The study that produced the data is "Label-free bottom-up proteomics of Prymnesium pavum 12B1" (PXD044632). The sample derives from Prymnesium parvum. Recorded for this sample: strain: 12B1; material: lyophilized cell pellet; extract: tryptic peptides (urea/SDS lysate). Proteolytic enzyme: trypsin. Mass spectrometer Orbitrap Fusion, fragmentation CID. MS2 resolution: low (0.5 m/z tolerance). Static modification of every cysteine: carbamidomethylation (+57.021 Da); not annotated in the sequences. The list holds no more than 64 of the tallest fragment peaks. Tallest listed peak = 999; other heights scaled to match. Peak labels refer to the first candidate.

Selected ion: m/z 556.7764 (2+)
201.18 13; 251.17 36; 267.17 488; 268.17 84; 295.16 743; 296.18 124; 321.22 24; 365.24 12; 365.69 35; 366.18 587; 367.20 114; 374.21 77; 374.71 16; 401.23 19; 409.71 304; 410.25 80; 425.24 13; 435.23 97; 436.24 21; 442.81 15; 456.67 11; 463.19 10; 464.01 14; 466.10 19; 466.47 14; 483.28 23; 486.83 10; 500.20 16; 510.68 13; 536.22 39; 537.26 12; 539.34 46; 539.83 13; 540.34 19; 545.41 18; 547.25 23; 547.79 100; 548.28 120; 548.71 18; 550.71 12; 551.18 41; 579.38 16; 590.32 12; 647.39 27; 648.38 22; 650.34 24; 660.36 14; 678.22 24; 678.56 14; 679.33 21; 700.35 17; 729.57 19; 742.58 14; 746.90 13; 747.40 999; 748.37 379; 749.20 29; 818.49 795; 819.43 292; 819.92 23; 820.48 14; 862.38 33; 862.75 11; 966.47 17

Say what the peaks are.
435.23 -> y3 +PYR; 536.22 -> y4 +T; 747.40 -> y6 +PN; 374.21 -> y6++; 818.49 -> y7 +A; 409.71 -> y7++; 483.28 -> y8++ +F; 295.16 -> b2 +FF; 366.18 -> b3 +A; 678.22 -> b6 +PNT; 321.22 -> y2-NH3; 267.17 -> a2; 547.79 -> prec-H2O++; 367.20 -> b3 isotope; 436.24 -> y3 isotope; 537.26 -> y4 isotope; 748.37 -> y6 isotope; 819.43 -> y7 isotope

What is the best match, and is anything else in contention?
{"FFAPNTPYR": 0.99}

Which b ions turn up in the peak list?
b2, b3 and b6.

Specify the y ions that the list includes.
y3, y4, y6, y7 and y8.

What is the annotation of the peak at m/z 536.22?
m/z 536.22 is y4: the last 4 residues (TPYR), charge 1+.